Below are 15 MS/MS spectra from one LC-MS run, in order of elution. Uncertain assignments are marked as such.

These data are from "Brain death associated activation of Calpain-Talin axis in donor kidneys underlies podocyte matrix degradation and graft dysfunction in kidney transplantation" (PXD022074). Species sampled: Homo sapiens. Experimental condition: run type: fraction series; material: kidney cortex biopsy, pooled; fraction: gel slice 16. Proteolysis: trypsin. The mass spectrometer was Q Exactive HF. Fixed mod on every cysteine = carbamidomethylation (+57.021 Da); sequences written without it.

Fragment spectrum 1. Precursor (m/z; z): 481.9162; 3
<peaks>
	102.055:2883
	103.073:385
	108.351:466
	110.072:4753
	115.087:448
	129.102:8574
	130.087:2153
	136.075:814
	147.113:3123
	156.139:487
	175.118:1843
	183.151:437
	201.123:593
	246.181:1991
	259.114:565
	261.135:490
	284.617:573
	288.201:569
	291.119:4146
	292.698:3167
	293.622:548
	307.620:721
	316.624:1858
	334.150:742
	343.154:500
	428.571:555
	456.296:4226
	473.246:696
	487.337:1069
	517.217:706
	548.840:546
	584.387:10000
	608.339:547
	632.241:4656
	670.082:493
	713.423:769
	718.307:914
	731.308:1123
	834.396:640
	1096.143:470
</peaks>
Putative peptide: HH[+15.9949]PEDVEPALRK
Match confidence: toss-up, 40%
Other candidates: H[+15.9949]HPEDVEPALRK (long shot, 30%); other (long shot, 30%)
The fragments leave the site open.
Peak assignments (first sequence):
147.113  y1
487.337  y4
584.387  y5
292.698  y5^2
713.423  y6
291.119  b2
517.217  b4
259.114  b4^2
632.241  b5
316.624  b5^2
731.308  b6
129.102  y1-H2O
130.087  y1-NH3
307.620  b5-H2O^2
102.055  imm E
110.072  imm H

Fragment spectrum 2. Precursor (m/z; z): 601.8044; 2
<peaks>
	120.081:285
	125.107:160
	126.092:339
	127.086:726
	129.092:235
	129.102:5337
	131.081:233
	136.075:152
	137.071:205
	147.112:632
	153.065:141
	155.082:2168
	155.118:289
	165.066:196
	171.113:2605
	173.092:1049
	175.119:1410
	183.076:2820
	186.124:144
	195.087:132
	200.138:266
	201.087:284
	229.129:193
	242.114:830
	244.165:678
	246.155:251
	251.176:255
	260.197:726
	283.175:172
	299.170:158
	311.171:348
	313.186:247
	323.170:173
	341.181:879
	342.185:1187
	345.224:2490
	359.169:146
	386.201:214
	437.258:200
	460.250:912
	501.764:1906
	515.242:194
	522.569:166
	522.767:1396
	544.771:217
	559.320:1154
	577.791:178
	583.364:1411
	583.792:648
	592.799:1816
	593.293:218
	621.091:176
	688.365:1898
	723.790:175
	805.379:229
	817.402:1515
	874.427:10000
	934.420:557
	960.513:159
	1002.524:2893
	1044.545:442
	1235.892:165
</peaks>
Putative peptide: [+42.0106]-SAKGEEVDVAR
Match confidence: very likely, 90%
Other candidates: -
Molecular formula: C49H83N15O20 | Matched intensity: 60%
Peak assignments:
175.119  y1
246.155  y2
345.224  y3
460.250  y4
559.320  y5
688.365  y6
817.402  y7
874.427  y8
1002.524  y9
501.764  y9^2
201.087  b2
386.201  b4
515.242  b5
229.129  y2-NH3
183.076  b2-H2O
311.171  b3-H2O
173.092  a2
592.799  p-H2O^2
593.293  p-NH3^2
171.113  VA internal
186.124  KG internal
200.138  AK internal

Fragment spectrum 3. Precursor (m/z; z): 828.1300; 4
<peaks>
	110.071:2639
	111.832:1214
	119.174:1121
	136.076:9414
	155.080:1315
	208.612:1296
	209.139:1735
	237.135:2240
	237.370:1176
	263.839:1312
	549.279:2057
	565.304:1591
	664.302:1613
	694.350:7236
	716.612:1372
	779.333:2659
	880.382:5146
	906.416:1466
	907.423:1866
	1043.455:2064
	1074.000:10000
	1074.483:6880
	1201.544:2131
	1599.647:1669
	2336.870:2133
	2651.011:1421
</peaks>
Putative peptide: HVQSLEPDPGTPGSERTEALYYTDDTAMAR with an M+2 precursor
Match confidence: very likely, 90%
Other candidates: -
Molecular formula: C140H215N39O52S | Matched intensity: 74%
Peak assignments:
549.279  y5
664.302  y6
779.333  y7
880.382  y8
1043.455  y9
1074.000  y19^2
1201.544  y22^2
237.135  b2
565.304  b5
694.350  b6
906.416  b8
209.139  a2
155.080  PG internal
110.071  imm H
136.076  imm Y
907.423  b8 13C

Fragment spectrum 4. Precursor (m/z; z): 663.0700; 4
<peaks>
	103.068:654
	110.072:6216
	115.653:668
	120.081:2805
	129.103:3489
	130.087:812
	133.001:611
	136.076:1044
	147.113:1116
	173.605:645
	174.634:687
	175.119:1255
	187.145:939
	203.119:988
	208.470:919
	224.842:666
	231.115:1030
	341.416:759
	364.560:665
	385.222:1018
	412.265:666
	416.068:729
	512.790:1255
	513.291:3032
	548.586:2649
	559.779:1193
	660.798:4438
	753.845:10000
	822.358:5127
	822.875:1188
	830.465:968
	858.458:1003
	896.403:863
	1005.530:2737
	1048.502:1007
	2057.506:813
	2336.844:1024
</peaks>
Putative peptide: RLDLTTSAFHWSDRAEAQGEAMR with an M+1 precursor
Match confidence: very likely, 90%
Other candidates: -
Molecular formula: C112H174N36O37S | Matched intensity: 59%
Peak assignments:
175.119  y1
559.779  y10^2
660.798  y12^2
753.845  y13^2
822.358  y14^2
548.586  y14^3
385.222  b3
858.458  b8
1005.530  b9
110.072  imm H
120.081  imm F

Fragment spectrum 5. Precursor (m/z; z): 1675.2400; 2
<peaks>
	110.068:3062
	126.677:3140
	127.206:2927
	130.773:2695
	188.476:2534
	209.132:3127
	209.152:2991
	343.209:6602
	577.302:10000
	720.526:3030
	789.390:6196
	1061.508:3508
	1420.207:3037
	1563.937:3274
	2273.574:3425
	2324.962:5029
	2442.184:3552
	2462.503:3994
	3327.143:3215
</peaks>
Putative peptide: ILAPGEEENLEFEEDEEEGGAGAGSPDSFPAR with an M+1 precursor
Match confidence: toss-up, 55%
Other candidates: ILAPGEEEN[+0.9840]LEFEEDEEEGGAGAGSPDSFPAR (long shot, 5%); other (toss-up, 40%)
A deamidated peptide is hard to tell from a heavier isotope of the unmodified one.
Peak assignments (first sequence):
343.209  y3
577.302  y5
789.390  y7
1061.508  y11

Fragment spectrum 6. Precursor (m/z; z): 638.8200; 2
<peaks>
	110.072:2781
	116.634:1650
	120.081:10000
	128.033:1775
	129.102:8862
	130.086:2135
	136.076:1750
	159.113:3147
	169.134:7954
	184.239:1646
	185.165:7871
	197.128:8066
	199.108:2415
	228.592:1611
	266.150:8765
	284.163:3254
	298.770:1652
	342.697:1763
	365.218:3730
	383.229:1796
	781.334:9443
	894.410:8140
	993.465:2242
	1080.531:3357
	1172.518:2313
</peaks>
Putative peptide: [+26.0157]-VASVLGTMEMGR
Match confidence: long shot, 35%
Other candidates: other (likely, 65%)
Peak assignments:
781.334  y7
894.410  y8
1080.531  y10
197.128  b2
284.163  b3
383.229  b4
266.150  b3-H2O
365.218  b4-H2O
169.134  a2

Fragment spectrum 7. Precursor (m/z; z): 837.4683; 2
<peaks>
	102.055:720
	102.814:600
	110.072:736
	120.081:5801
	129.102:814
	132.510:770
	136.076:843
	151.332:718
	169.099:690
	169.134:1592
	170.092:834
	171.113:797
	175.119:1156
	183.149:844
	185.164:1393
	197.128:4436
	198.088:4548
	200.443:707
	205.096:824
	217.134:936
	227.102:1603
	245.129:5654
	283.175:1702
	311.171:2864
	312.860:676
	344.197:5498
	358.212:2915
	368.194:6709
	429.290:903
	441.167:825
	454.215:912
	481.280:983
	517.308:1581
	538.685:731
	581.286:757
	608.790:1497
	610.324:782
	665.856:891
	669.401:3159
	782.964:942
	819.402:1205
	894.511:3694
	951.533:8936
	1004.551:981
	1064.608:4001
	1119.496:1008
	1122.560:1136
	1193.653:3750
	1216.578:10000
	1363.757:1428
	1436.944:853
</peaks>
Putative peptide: [+26.0157]-NGLGLELGPQPQGVLR
Match confidence: very likely, 85%
Other candidates: other (long shot, 15%)
Matched intensity: 43%
Peak assignments:
175.119  y1
669.401  y6
894.511  y8
951.533  y9
1064.608  y10
1193.653  y11
1363.757  y13
198.088  b2
311.171  b3
368.194  b4
481.280  b5
610.324  b6
170.092  a2
283.175  a3
171.113  GL internal
102.055  imm E

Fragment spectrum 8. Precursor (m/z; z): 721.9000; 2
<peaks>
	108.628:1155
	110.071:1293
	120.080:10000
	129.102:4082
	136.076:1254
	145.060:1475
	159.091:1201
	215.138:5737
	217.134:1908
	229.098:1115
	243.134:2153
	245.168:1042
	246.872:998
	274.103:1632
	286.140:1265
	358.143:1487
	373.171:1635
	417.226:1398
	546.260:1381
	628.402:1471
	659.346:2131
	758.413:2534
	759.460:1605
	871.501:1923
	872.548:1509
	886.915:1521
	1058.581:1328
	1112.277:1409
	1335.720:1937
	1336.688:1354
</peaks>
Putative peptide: ALAEWLVLEANGR with an M+1 precursor
Match confidence: very likely, 90%
Other candidates: -
Molecular formula: C65H104N18O19 | Matched intensity: 17%
Peak assignments:
417.226  y4
546.260  y5
659.346  y6
758.413  y7
871.501  y8
159.091  imm W

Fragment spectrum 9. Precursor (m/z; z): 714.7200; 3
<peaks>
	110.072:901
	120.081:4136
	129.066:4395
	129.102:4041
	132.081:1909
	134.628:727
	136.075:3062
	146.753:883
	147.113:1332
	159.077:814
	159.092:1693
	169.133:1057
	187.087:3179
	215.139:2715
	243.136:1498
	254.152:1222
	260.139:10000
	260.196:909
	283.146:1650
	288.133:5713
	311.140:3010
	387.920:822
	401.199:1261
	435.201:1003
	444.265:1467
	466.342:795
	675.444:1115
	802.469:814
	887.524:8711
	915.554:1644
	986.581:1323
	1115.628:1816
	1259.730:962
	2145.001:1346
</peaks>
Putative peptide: TWFYITTIEVPDSSILKK with an M+1 precursor
Match confidence: very likely, 90%
Other candidates: -
Molecular formula: C102H157N21O29 | Matched intensity: 68%
Peak assignments:
147.113  y1
675.444  y6
887.524  y8
444.265  y8^2
986.581  y9
1115.628  y10
288.133  b2
435.201  b3
129.102  y1-H2O
260.139  a2
215.139  IT internal
283.146  FY-CO internal
311.140  FY internal
120.081  imm F
136.075  imm Y
159.092  imm W

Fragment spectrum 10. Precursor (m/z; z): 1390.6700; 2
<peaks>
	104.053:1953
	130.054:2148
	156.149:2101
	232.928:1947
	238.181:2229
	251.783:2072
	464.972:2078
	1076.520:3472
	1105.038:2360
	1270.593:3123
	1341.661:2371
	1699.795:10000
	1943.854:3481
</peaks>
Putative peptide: AFGAGADFVMLGGMLAGHSESGGELIER with an M+1 precursor
Match confidence: toss-up, 60%
Other candidates: other (toss-up, 40%)
Peak assignments:
1076.520  y10
1270.593  y12
1341.661  y13
1699.795  y17
104.053  imm M

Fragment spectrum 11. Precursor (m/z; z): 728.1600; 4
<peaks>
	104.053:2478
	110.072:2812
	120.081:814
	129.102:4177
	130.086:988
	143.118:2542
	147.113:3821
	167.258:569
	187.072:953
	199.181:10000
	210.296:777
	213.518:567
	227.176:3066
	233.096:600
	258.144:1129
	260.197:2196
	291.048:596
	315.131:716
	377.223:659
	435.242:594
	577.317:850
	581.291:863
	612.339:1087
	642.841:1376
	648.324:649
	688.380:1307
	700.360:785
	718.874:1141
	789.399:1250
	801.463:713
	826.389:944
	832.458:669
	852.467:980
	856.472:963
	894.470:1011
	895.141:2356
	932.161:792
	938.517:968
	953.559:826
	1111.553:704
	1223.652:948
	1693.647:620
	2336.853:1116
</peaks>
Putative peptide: ILDAAGANLKVISTMSVGIDHLALDEIK with an M+2 precursor
Match confidence: very likely, 85%
Other candidates: ILDAAGAN[+0.9840]LKVISTMSVGIDHLALDEIK with an M+1 precursor (long shot, 5%)
A deamidated peptide is hard to tell from a heavier isotope of the unmodified one.
Molecular formula: C128H219N33O41S | Matched intensity: 59%
Peak assignments (first sequence):
147.113  y1
260.197  y2
688.380  y6
801.463  y7
938.517  y8
1223.652  y11
832.458  y24^3
894.470  y26^3
932.161  y27^3
227.176  b2
612.339  b7
129.102  y1-H2O
130.086  y1-NH3
199.181  a2
104.053  imm M
110.072  imm H

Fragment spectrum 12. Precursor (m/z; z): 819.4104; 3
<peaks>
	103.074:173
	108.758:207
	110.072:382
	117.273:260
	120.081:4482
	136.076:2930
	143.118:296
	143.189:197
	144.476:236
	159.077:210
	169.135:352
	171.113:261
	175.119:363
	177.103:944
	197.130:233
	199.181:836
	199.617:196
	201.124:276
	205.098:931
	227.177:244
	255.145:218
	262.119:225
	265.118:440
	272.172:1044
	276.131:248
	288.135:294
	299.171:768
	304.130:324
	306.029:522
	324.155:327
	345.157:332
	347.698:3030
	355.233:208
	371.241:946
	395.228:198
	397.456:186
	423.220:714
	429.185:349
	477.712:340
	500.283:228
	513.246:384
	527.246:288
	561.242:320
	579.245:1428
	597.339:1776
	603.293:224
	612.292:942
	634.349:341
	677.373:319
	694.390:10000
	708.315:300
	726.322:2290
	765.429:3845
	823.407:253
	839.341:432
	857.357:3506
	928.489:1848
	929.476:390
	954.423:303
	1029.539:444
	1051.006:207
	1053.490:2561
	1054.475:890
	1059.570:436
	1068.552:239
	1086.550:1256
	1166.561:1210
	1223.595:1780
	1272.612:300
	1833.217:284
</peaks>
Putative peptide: [+42.0106]-LNDGHFMPVLGFGTYAPPEVPR
Match confidence: very likely, 90%
Other candidates: -
Molecular formula: C114H166N28O31S | Matched intensity: 86%
Peak assignments:
175.119  y1
272.172  y2
371.241  y3
500.283  y4
597.339  y5
299.171  y5^2
694.390  y6
347.698  y6^2
765.429  y7
928.489  y8
1029.539  y9
1086.550  y10
579.245  b5
726.322  b6
857.357  b7
429.185  b7^2
954.423  b8
477.712  b8^2
1053.490  b9
527.246  b9^2
1166.561  b10
1223.595  b11
612.292  b11^2
255.145  y2-NH3
677.373  y6-NH3
1068.552  y10-H2O
561.242  b5-H2O
708.315  b6-H2O
839.341  b7-H2O
603.293  b11-H2O^2
143.118  LG-CO internal
159.077  GT internal
169.135  PV-CO internal
171.113  LG internal
177.103  GF-CO internal
197.130  PV internal
205.098  GF internal
262.119  GFG internal
265.118  TY internal
324.155  PPE internal
110.072  imm H
120.081  imm F
136.076  imm Y

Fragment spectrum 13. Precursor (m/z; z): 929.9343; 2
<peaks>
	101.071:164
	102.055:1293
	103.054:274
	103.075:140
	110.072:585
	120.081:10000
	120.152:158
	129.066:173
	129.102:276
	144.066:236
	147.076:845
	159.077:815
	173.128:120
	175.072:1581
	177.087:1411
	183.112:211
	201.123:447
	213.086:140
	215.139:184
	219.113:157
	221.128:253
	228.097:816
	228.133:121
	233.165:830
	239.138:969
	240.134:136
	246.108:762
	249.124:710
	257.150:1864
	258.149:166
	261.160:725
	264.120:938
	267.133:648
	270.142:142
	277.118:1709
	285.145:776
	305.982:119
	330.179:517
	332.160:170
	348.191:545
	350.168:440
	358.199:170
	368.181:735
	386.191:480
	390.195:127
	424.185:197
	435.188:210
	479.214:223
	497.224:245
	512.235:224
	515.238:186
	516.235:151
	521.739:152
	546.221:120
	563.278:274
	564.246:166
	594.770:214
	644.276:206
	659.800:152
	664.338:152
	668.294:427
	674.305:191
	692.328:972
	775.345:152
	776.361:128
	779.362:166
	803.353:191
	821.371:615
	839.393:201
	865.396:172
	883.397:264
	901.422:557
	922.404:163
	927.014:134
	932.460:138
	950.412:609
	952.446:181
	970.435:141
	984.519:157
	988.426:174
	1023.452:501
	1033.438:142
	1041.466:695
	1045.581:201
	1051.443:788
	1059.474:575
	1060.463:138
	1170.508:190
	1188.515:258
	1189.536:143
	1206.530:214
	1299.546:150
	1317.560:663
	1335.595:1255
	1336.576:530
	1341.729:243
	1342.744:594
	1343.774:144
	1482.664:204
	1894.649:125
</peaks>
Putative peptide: [+42.0106]-ELTEEKESAFEFLSSA
Match confidence: very likely, 85%
Other candidates: other (long shot, 15%)
Molecular formula: C82H123N17O32 | Matched intensity: 71%
Peak assignments:
177.087  y2
264.120  y3
285.145  b2
386.191  b3
515.238  b4
644.276  b5
901.422  b7
1059.474  b9
1206.530  b10
1335.595  b11
668.294  b11^2
1482.664  b12
159.077  y2-H2O
246.108  y3-H2O
779.362  y14-NH3^2
267.133  b2-H2O
368.181  b3-H2O
497.224  b4-H2O
883.397  b7-H2O
970.435  b8-H2O
1041.466  b9-H2O
521.739  b9-NH3^2
1189.536  b10-NH3
594.770  b10-H2O^2
1317.560  b11-H2O
659.800  b11-NH3^2
144.066  a1
257.150  a2
358.199  a3
147.076  SS-CO internal
173.128  LS-CO internal
175.072  SS internal
183.112  LS-H2O internal
201.123  LS internal
215.139  LT internal
219.113  AF internal
233.165  FL-CO internal
249.124  FE-CO internal
261.160  FL internal
277.118  FE internal
330.179  FLS-H2O internal
348.191  FLS internal
424.185  FEF internal
435.188  ESAF internal
102.055  imm E
120.081  imm F

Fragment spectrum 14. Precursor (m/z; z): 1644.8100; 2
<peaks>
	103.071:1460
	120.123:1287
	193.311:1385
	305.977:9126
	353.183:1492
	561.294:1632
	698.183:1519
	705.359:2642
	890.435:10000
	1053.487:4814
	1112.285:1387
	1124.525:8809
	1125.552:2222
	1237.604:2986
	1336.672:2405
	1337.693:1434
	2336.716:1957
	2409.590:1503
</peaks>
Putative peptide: ELQAGTPLSLFGDTYETQVIAYGQGSSEGLR with an M+1 precursor
Match confidence: toss-up, 55%
Other candidates: other (toss-up, 45%)
Peak assignments:
561.294  y5
1053.487  y10
1124.525  y11
1237.604  y12
1336.672  y13
353.183  b3-H2O

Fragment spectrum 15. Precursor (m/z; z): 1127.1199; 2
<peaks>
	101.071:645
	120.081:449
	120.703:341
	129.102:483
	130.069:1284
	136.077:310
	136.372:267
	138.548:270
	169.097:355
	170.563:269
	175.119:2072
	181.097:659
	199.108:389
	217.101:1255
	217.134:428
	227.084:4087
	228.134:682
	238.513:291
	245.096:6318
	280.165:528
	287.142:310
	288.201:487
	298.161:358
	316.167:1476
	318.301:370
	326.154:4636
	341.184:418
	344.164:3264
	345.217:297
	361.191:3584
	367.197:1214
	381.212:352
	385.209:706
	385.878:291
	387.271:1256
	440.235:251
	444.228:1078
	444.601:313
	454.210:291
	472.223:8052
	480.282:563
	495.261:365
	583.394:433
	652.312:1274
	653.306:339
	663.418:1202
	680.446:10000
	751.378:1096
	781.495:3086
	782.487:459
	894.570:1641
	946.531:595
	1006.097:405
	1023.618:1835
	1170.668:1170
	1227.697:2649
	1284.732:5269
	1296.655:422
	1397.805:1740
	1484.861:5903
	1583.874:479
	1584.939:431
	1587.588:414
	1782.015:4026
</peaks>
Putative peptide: [+26.0157]-MSVQPTVSLGGFEITPPVVLR
Match confidence: very likely, 85%
Other candidates: other (long shot, 15%)
Matched intensity: 83%
Peak assignments:
175.119  y1
288.201  y2
387.271  y3
583.394  y5
680.446  y6
781.495  y7
894.570  y8
1023.618  y9
1227.697  y11
1284.732  y12
1397.805  y13
1484.861  y14
1782.015  y17
245.096  b2
344.164  b3
472.223  b4
663.418  y6-NH3
946.531  y18-H2O^2
227.084  b2-H2O
326.154  b3-H2O
454.210  b4-H2O
652.312  b6-H2O
653.306  b6-NH3
751.378  b7-H2O
130.069  a1
217.101  a2
316.167  a3
444.228  a4
181.097  PT-H2O internal
199.108  PT internal
228.134  VQ internal
385.209  PTVS internal
101.071  imm Q
120.081  imm F